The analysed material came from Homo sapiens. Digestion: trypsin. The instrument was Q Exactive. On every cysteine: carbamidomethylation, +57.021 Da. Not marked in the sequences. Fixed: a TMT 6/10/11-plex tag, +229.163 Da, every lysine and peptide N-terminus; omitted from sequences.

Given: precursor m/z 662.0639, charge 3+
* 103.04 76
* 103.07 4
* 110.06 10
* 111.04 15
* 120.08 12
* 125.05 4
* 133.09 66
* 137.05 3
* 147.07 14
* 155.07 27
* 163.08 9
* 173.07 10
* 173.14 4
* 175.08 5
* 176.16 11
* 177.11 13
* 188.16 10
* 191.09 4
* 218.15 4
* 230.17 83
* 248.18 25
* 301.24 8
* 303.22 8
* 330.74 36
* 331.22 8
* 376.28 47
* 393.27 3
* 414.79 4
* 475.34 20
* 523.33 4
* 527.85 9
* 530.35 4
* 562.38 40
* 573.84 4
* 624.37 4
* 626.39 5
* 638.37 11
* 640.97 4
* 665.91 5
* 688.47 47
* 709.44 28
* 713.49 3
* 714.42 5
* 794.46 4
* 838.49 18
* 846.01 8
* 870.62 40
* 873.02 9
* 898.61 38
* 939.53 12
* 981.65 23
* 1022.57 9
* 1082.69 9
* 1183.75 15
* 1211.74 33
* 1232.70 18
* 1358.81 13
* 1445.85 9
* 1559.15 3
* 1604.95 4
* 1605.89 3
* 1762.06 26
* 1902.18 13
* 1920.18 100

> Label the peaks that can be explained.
{"y1 +K": 376.28, "y2 +V": 475.34, "y3 +S": 562.38, "y4 +F": 709.44, "y5 +E": 838.49, "y6 +T": 939.53, "b1 +T": 331.22, "b2 +K": 688.47, "b3^2+ +P": 393.27, "b4 +L": 898.61, "b5^2+ +M[Oxidation]": 523.33, "b6^2+ +T": 573.84, "b7^2+ +E": 638.37, "y7-CH4SO": 1022.57, "y9-CH4SO": 1232.70, "b5-CH4SO": 981.65, "b6-CH4SO": 1082.69, "b7-CH4SO": 1211.74, "b8-CH4SO": 1358.81, "a1": 303.22, "a4": 870.62, "F immonium": 120.08, "whole tag": 230.17}

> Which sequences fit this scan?
TKPLM[Oxidation]TEFSVK (confidence 99%)

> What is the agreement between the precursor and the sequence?
The calculated m/z equals 662.0634; accordingly, the error equals +0.8 ppm.

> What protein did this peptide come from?
Inter-alpha-trypsin inhibitor heavy chain H5 (ITIH5, Q86UX2), residues 47 to 57.